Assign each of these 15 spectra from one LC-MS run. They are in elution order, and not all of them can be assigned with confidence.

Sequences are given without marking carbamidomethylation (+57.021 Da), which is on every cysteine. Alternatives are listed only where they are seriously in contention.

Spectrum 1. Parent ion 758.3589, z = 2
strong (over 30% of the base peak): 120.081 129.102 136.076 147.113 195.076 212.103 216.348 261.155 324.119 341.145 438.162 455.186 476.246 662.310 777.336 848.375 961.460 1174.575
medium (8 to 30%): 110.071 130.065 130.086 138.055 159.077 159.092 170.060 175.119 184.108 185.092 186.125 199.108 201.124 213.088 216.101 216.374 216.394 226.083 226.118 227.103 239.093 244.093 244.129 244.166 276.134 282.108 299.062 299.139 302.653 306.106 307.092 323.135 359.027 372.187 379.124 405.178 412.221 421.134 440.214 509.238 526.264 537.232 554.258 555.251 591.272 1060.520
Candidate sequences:
* NPENVLADADSQNK at M+1 (confidence 99%)
Peak identities:
ion	m/z
y1	147.113
y2	261.155
y4	476.246
y5	591.272
y6	662.310
y7	777.336
y8	848.375
y9	961.460
y10	1060.520
y11	1174.575
b2	212.103
b3	341.145
b4	455.186
b5	554.258
y1-H2O	129.102
y1-NH3	130.086
y2-NH3	244.129
y3-NH3	372.187
b2-NH3	195.076
b3-H2O	323.135
b3-NH3	324.119
b4-NH3	438.162
b5-NH3	537.232
a2	184.108
a5	526.264
int. PE-CO	199.108
int. EN-H2O	226.083
int. PE	227.103
int. EN	244.093
int. PENV	440.214

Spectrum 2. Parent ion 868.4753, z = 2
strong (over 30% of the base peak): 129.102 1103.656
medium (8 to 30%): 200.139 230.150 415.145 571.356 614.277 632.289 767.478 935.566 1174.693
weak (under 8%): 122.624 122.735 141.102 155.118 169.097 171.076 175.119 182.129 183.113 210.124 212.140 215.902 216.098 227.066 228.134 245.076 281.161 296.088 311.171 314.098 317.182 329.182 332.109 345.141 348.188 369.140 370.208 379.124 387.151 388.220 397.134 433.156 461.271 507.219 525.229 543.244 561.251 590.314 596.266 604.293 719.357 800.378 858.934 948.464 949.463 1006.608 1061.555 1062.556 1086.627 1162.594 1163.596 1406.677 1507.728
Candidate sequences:
* EDSTKAPAPAPVPVTVR at M+1 (confidence 99%)
Peak identities:
ion	m/z
y1	175.119
y5	571.356
y7	767.478
y9	935.566
y10	1006.608
y11	1103.656
y12	1174.693
b2	245.076
b3	332.109
b4	433.156
b5	561.251
b6	632.289
b8	800.378
y11-NH3	1086.627
b2-H2O	227.066
b3-H2O	314.098
b4-H2O	415.145
b5-H2O	543.244
b6-H2O	614.277
a6	604.293
int. AP-CO	141.102
int. AP	169.097
int. KA	200.139
int. TK-H2O	212.140
int. TK	230.150
int. STK	317.182
int. STKA	388.220

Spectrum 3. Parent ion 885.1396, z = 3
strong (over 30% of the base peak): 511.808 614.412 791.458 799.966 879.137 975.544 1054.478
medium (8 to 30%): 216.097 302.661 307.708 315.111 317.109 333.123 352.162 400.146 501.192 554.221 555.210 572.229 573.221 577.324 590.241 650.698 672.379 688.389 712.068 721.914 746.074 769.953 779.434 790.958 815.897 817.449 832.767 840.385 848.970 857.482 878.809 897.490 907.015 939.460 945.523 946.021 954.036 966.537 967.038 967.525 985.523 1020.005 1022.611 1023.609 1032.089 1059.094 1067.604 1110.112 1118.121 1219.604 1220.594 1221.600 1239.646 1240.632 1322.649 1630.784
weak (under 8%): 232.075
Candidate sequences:
* SDNTTAIHVDVRPSHPPVDVAIRR at M+1 (confidence 99%)
Peak identities:
ion	m/z
y5	614.412
y5++	307.708
y9	1022.611
y9++	511.808
y12++	672.379
y14++	799.966
y15++	857.482
y16++	907.015
y17++	975.544
y18++	1032.089
y19++	1067.604
y20++	1118.121
y21+++	779.434
y22+++	817.449
b3	317.109
b6	590.241
b8	840.385
b9	939.460
b10	1054.478
b15	1630.784
b15++	815.897
b19++	1020.005
b23++	1239.646
y14-H2O++	790.958
y14-NH3++	791.458
y15-NH3++	848.970
y17-H2O++	966.537
y17-NH3++	967.038
y19-NH3++	1059.094
b4-H2O	400.146
b5-H2O	501.192
b6-H2O	572.229
b6-NH3	573.221
p-H2O+++	878.809
p-NH3+++	879.137
int. NT	216.097
int. HVD	352.162
y9 iso1	1023.609

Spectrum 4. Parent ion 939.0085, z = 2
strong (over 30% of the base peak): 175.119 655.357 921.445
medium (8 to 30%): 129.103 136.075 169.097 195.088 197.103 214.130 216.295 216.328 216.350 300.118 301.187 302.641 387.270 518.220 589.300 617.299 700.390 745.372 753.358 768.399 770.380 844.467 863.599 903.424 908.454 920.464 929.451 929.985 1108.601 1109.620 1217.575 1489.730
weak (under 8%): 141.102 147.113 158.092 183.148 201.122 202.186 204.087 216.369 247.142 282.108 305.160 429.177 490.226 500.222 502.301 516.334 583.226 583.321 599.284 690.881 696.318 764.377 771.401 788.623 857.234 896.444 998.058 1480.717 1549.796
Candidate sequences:
* GRIPTGADVLHQEDIVR at M+1 (confidence 90%)
Peak identities:
ion	m/z
y1	175.119
y3	387.270
y4	502.301
y9	1108.601
y14	1549.796
b2	214.130
b8	768.399
b14	1489.730
b14++	745.372
y1-NH3	158.092
b2-NH3	197.103
p-NH3++	929.985

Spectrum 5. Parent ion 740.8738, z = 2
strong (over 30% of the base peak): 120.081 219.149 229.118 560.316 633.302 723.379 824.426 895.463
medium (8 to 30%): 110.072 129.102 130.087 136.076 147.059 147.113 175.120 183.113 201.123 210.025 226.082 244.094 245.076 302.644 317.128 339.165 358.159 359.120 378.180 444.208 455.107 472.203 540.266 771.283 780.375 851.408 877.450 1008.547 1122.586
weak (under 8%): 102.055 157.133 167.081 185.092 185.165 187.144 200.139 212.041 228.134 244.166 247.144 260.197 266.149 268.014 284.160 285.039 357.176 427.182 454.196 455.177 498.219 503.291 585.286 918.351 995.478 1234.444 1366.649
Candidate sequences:
* IDENLATYGSQLR at M+1 (confidence 99%)
Peak identities:
ion	m/z
y1	175.120
y4	503.291
y5	560.316
y6	723.379
y7	824.426
y8	895.463
y9	1008.547
y10	1122.586
y12	1366.649
b2	229.118
b3	358.159
b4	472.203
b5	585.286
y8-H2O	877.450
b4-H2O	454.196
b4-NH3	455.177
a2	201.123
a4	444.208
int. NL-CO	200.139
int. EN-H2O	226.082
int. NL	228.134
int. EN	244.094
int. DE	245.076
int. ENL-H2O	339.165
int. ENL	357.176
int. DEN	359.120
E immonium	102.055
Y immonium	136.076

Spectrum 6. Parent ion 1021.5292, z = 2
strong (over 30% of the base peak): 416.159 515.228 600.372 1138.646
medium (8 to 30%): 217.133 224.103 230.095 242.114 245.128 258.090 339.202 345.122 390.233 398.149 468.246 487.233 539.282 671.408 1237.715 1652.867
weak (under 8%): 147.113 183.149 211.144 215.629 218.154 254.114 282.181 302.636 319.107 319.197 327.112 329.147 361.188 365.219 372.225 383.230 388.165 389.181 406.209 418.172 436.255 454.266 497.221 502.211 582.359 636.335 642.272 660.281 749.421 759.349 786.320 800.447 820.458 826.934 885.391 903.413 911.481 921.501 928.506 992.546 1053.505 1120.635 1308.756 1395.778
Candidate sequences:
* GSPFPCSAVPIQEAPIATAK at M+1 (confidence 99%)
Peak identities:
ion	m/z
y1	147.113
y2	218.154
y3	319.197
y4	390.233
y6	600.372
y7	671.408
y8	800.447
y9	928.506
y11	1138.646
y12	1237.715
y13	1308.756
y14	1395.778
y16	1652.867
y16++	826.934
b3	242.114
b4	389.181
b9	903.413
y4-H2O	372.225
y6-H2O	582.359
y9-NH3	911.481
y11-H2O	1120.635
b3-H2O	224.103
b8-H2O	786.320
b9-H2O	885.391
a4	361.188
int. PI-CO	183.149
int. PI	211.144
int. PF-CO	217.133
int. PC-CO	230.095
int. PF	245.128
int. PC	258.090
int. API	282.181
int. CSA	319.107
int. PCS-H2O	327.112
int. QEA	329.147
int. PIQ	339.202
int. PCS	345.122
int. PIAT	383.230
int. PCSA	416.159
int. PIATA	454.266
int. PIQE	468.246
int. PFPC	502.211
int. PCSAV	515.228
int. PIQEA	539.282
int. PIQEAP	636.335
int. PFPCSA	660.281

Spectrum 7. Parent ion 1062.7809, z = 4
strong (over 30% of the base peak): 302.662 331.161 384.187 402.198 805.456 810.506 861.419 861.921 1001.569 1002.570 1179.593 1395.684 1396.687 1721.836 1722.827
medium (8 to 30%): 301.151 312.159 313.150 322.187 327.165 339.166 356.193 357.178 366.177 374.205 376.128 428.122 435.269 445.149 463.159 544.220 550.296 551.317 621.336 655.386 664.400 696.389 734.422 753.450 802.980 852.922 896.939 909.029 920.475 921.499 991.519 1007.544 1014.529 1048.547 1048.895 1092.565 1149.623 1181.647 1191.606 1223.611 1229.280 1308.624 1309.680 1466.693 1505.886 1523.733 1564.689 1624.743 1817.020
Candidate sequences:
* CNTSVLDEADTPQDHEFWTALPDVPVKELEPPKEVIK at M+1 (confidence 90%)
Peak identities:
ion	m/z
y7	810.506
y11++	655.386
y13	1505.886
y13++	753.450
y14++	802.980
y16	1817.020
y16++	909.029
y26+++	1014.529
y31+++	1191.606
y32+++	1229.280
b3	376.128
b4	463.159
b4-H2O	445.149
b5-H2O	544.220

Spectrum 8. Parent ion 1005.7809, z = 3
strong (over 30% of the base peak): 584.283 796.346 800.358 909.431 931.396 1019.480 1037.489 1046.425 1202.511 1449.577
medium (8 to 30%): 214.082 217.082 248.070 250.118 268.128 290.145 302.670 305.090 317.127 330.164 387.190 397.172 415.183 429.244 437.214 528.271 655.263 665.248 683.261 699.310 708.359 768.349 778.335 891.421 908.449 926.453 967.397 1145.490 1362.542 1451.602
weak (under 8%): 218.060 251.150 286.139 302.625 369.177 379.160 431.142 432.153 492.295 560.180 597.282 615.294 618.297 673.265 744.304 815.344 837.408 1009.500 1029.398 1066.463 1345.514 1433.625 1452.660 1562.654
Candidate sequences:
* EAESEHLLQPTSELSCGVDMTDFFDR at M+2 (confidence 99%)
Peak identities:
ion	m/z
y2	290.145
y3	437.214
y4	584.283
y5	699.310
y6	800.358
y7	931.396
y8	1046.425
y9	1145.490
y10	1202.511
y11	1362.542
y12	1449.577
y13	1562.654
b6	683.261
b7	796.346
b8	909.431
b9	1037.489
b11++	618.297
y8-NH3	1029.398
y11-NH3	1345.514
y11-NH3++	673.265
y25-H2O++	1433.625
b6-H2O	665.248
b7-H2O	778.335
b8-H2O	891.421
b9-H2O	1019.480
a6	655.263
a7	768.349
a9	1009.500
int. ES	217.082
int. CG	218.060
int. SC	248.070
int. HL	251.150
int. PTS-H2O	268.128
int. PTS	286.139
int. SCG	305.090
int. CGV	317.127
int. SEL	330.164
int. PTSE	415.183
int. CGVD	432.153
int. HLLQ	492.295
int. PTSELS	615.294

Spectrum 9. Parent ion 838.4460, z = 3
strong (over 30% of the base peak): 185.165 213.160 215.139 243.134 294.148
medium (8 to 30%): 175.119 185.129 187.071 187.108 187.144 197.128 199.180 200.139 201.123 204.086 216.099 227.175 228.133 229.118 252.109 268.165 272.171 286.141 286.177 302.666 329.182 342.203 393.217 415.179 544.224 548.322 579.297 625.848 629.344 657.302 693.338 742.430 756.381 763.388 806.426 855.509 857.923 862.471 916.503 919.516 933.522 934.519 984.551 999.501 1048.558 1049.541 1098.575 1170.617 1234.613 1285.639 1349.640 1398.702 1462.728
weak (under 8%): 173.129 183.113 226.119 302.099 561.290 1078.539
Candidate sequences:
* LEITNLIHN[Deamidated]LDDWAGEKYIPR at M+2 (confidence 50%)
* LEITNLIHNLDDWAGEKYIPR at M+3 (confidence 35%)
* LEITN[Deamidated]LIHNLDDWAGEKYIPR at M+2 (confidence 5%)
Either deamidation, or the instrument picked a heavier isotope.
Peak identities under the best match:
ion	m/z
y1	175.119
y2	272.171
y4	548.322
y7	862.471
y8	933.522
y10	1234.613
y11	1349.640
y12	1462.728
y14++	857.923
y18++	1078.539
b2	243.134
b8	934.519
y8-NH3	916.503
a2	215.139
int. ITN	329.182

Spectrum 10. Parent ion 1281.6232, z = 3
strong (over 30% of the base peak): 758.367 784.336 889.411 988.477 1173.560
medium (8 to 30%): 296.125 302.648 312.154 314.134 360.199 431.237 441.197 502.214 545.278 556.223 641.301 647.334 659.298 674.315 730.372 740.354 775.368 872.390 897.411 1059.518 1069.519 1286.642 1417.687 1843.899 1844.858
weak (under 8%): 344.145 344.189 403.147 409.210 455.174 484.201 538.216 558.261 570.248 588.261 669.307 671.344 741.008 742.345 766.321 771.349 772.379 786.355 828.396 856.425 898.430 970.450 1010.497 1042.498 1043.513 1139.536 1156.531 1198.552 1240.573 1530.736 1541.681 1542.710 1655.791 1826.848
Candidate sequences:
* KQSEDAVPDVEDLDILETPESLMLNAVNTENAQGR at M+2 (confidence 99%)
Peak identities:
ion	m/z
y3	360.199
y4	431.237
y5	545.278
y6	674.315
y7	775.368
y8	889.411
y9	988.477
y10	1059.518
y11	1173.560
y12	1286.642
y13	1417.687
y17	1843.899
b3	344.189
b5	588.261
b6	659.298
b7	758.367
b9	970.450
b10	1069.519
b11	1198.552
b14	1541.681
b14++	771.349
y8-NH3	872.390
y10-NH3	1042.498
y11-NH3	1156.531
y17-NH3	1826.848
b5-H2O	570.248
b7-H2O	740.354
a7	730.372
int. PES-H2O	296.125
int. VPD	312.154
int. PES	314.134
int. DVE	344.145
int. SEDA	403.147
int. PDVE	441.197
int. PDVED	556.223
int. PESLM	558.261
int. PDVEDL	669.307
int. PESLML	671.344

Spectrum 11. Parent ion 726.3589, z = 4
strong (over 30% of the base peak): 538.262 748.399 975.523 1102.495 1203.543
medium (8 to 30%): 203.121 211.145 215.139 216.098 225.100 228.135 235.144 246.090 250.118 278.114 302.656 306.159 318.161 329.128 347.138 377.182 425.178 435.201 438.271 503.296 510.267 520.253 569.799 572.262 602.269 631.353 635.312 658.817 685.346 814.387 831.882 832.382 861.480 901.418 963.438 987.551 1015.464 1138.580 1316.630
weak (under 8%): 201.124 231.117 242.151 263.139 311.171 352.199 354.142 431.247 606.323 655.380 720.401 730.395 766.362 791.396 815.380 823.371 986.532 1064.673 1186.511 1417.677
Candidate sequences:
* HSEALPLLNYVMNTITSNSELHEMR at M+3 (confidence 98%)
Peak identities:
ion	m/z
y2	306.159
y3	435.201
y4	572.262
y5	685.346
y6	814.387
y7	901.418
y8	1015.464
y9	1102.495
y10	1203.543
y10++	602.269
y11	1316.630
y11++	658.817
y12	1417.677
y13++	766.362
y14++	831.882
b2	225.100
b3	354.142
b4	425.178
b5	538.262
b6	635.312
b6++	318.161
b7	748.399
b8	861.480
b8++	431.247
b9	975.523
b10	1138.580
b10++	569.799
y10-NH3	1186.511
y14-NH3++	823.371
b5-H2O	520.253
b7-H2O	730.395
a5	510.267
a7	720.401
int. VM-CO	203.121
int. LP	211.145
int. TI	215.139
int. NT	216.098
int. LN	228.135
int. VM	231.117
int. YV-CO	235.144
int. MN	246.090
int. NY-CO	250.118
int. YV	263.139
int. NY	278.114
int. MNT-H2O	329.128
int. MNT	347.138
int. NYV	377.182
int. PLLN	438.271
y14++ iso1	832.382

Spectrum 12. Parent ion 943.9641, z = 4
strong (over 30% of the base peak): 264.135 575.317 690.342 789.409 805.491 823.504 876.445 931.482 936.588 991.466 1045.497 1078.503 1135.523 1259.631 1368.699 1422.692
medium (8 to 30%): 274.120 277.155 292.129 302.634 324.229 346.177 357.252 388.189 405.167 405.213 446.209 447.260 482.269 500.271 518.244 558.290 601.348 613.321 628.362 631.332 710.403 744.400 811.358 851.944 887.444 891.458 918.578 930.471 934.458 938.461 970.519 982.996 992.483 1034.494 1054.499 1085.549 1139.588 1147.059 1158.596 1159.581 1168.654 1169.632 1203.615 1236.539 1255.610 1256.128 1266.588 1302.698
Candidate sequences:
* ELKEPLLLYSLYSDFRDFSSTMGSDSVDQNVSK at M+2 (confidence 90%)
Peak identities:
ion	m/z
y4	447.260
y5	575.317
y6	690.342
y7	789.409
y8	876.445
y9	991.466
y10	1078.503
y11	1135.523
y12	1266.588
y22++	1236.539
b4	500.271
b6	710.403
b7	823.504
b8	936.588
y5-NH3	558.290
b4-H2O	482.269
b7-H2O	805.491
b8-H2O	918.578
b10-H2O	1168.654
b10-NH3	1169.632
int. LY	277.155
int. PLL	324.229

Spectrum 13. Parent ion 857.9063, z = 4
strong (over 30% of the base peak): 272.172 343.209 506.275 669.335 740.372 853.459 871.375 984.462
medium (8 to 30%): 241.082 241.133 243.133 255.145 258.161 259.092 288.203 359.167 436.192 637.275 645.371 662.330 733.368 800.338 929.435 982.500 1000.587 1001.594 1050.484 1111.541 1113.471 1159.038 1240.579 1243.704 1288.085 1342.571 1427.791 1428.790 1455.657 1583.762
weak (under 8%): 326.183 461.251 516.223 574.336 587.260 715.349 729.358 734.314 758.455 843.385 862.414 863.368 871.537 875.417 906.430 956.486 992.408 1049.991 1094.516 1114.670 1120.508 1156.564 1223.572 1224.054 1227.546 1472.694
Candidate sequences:
* RSDFMYALENDIKPMFGTAEEELAYYAPR at M+1 (confidence 99%)
Peak identities:
ion	m/z
y2	272.172
y3	343.209
y4	506.275
y5	669.335
y6	740.372
y7	853.459
y8	982.500
y9	1111.541
y10	1240.579
b3	359.167
b5	637.275
b6	800.338
b7	871.375
b7++	436.192
b8	984.462
b10	1227.546
b11	1342.571
b12	1455.657
b13	1583.762
b15++	906.430
b19++	1094.516
b20++	1159.038
b21++	1223.572
b22++	1288.085
y2-NH3	255.145
y3-NH3	326.183
b18-H2O++	1049.991
b18-NH3++	1050.484
a7	843.385
int. EE-H2O	241.082
int. LE	243.133
int. EE	259.092

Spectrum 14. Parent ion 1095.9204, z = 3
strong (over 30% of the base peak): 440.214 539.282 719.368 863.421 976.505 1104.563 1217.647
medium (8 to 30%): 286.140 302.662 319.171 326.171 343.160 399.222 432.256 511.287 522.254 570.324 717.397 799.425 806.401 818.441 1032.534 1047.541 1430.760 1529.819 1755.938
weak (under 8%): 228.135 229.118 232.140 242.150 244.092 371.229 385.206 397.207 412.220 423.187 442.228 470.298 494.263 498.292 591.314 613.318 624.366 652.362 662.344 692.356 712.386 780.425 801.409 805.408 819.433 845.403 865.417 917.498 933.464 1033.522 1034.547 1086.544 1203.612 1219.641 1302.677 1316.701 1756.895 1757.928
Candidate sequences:
* GLDLVDVTFKDVQVPVENVLGALGSGTELSGR at M+1 (confidence 99%)
Peak identities:
ion	m/z
y2	232.140
y3	319.171
y4	432.256
y6	662.344
y7	719.368
y8	806.401
y9	863.421
y10	976.505
y11	1047.541
y12	1104.563
y13	1217.647
y18	1755.938
b3	286.140
b4	399.222
b5	498.292
b6	613.318
b7	712.386
b11	1203.612
b13	1430.760
b14	1529.819
b19++	1034.547
y9-H2O	845.403
y12-H2O	1086.544
a4	371.229
a5	470.298
int. VQ	228.135
int. LD	229.118
int. LGA	242.150
int. EN	244.092
int. PVE	326.171
int. DVQ	343.160
int. PVEN	440.214
int. DVQV	442.228
int. PVENV	539.282
int. PVENVL	652.362

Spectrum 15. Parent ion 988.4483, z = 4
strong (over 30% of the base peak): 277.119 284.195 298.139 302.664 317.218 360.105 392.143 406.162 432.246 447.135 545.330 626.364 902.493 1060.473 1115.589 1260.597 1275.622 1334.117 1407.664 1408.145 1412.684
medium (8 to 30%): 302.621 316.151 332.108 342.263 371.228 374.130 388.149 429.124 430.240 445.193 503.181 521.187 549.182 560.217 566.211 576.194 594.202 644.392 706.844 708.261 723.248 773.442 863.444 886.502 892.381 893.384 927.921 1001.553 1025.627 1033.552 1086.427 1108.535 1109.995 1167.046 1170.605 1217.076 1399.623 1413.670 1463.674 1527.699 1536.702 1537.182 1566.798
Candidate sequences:
* AVLSDEDFEEFFSTLVHEYYDHCNVEEVIDGLK at M+2 (confidence 99%)
Peak identities:
ion	m/z
y3	317.218
y4	432.246
y5	545.330
y6	644.392
y7	773.442
y8	902.493
y9	1001.553
y10	1115.589
y11	1275.622
y12	1412.684
y12++	706.844
y13	1527.699
y17++	1060.473
y18++	1109.995
y20++	1217.076
y21++	1260.597
y22++	1334.117
y23++	1407.664
y25++	1536.702
b3	284.195
b4	371.228
y24-NH3++	1463.674
int. FE	277.119
int. LSD-H2O	298.139
int. LSD	316.151
int. SDE	332.108
int. DED	360.105
int. FEE-H2O	388.149
int. EDF	392.143
int. FEE	406.162
int. LSDE	445.193
int. SDED	447.135
int. EDFE	521.187

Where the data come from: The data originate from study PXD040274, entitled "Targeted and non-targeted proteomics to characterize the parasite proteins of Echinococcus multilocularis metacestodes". The analysed material came from Echinococcus multilocularis. The study characterises the proteome of in vitro grown Echinococcus multilocularis metacestodes, comparing vesicle tissue, vesicle fluid and conditioned culture medium, plus vesicle fluid from infected mice, and uses targeted proteomics to follow uptake of HA-tagged antigen B subunits. Sample conditions: material: metacestode vesicle tissue; method: nanoLC C18, Q Exactive, data-dependent label-free. Proteins were subjected to digestion with trypsin. Fragmentation method: HCD.